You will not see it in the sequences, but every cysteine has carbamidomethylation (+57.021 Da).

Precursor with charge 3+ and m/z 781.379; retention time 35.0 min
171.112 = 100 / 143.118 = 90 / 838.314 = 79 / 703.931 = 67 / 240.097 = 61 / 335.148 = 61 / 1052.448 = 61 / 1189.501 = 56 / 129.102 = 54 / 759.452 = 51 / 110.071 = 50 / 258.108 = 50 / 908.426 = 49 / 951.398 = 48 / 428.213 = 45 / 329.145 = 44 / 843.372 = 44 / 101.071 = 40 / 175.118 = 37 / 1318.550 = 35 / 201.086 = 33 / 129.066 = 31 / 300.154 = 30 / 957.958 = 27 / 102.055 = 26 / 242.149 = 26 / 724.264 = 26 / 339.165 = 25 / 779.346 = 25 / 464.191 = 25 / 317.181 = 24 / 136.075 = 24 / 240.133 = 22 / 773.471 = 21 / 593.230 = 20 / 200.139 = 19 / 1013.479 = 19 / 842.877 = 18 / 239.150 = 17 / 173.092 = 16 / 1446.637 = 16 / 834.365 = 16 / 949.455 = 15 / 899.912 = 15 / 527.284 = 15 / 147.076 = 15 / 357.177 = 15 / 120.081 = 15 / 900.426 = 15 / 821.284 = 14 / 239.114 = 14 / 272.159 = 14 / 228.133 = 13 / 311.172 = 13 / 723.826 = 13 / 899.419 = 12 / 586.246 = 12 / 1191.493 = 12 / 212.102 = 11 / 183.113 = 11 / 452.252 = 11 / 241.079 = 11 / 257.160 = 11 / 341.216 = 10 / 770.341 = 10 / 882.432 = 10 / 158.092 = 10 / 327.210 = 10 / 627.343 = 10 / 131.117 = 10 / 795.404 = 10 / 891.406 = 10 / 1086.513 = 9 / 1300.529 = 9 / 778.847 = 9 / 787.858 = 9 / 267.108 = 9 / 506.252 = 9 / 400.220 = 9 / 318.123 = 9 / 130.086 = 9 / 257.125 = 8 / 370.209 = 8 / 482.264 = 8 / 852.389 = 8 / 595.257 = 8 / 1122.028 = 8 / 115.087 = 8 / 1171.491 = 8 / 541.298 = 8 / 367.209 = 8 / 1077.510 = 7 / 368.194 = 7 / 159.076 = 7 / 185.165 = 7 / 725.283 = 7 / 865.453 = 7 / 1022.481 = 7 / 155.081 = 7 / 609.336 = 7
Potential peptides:
- VAEQVLQQKEHTINMEECR 99%
Modified residues: only the fixed ones; Matched intensity: 71%; Bond coverage: 16 of 18; Source protein: Interferon-induced 35 kDa protein (IFI35, P80217); Residues: 90-108; Neutral mass: 2341.115 Da; Residues the ladder does not order: L6-Q7, N14-M15
Peak assignments:
- 175.118: y1
- 335.148: y2
- 464.191: y3
- 593.230: y4
- 838.314: y6
- 951.398: y7
- 1052.448: y8
- 1189.501: y9
- 595.257: y9++
- 1318.550: y10
- 1446.637: y11
- 723.826: y11++
- 787.858: y12++
- 908.426: y14++
- 957.958: y15++
- 1086.513: y17++
- 1122.028: y18++
- 171.112: b2
- 300.154: b3
- 428.213: b4
- 527.284: b5
- 158.092: y1-NH3
- 318.123: y2-NH3
- 821.284: y6-NH3
- 1171.491: y9-H2O
- 586.246: y9-H2O++
- 1300.529: y10-H2O
- 778.847: y12-H2O++
- 779.346: y12-NH3++
- 842.877: y13-H2O++
- 843.372: y13-NH3++
- 899.419: y14-H2O++
- 899.912: y14-NH3++
- 949.455: y15-NH3++
- 1013.479: y16-NH3++
- 1077.510: y17-H2O++
- 143.118: a2
- 272.159: a3
- 400.220: a4
- 173.092: AE-CO internal
- 200.139: QV-CO internal
- 201.086: AE internal
- 228.133: QV internal
- 239.114: HT internal
- 240.097: EQ-H2O internal
- 242.149: LQ internal
- 257.125: QQ internal
- 257.160: QK internal
- 258.108: EQ internal
- 267.108: EH internal
- 329.145: AEQ internal
- 339.165: EQV-H2O internal
- 341.216: QVL internal
- 357.177: EQV internal
- 370.209: LQQ internal
- 101.071: imm. Q
- 102.055: imm. E
- 110.071: imm. H

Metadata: Species: Homo sapiens. The sample: material: peripheral blood mononuclear cells; treatment: inflammatory stimulation; extract: nuclear proteins; method: Q Exactive LC-MS/MS. Digestion was done with trypsin. The spectra were recorded with HCD fragmentation.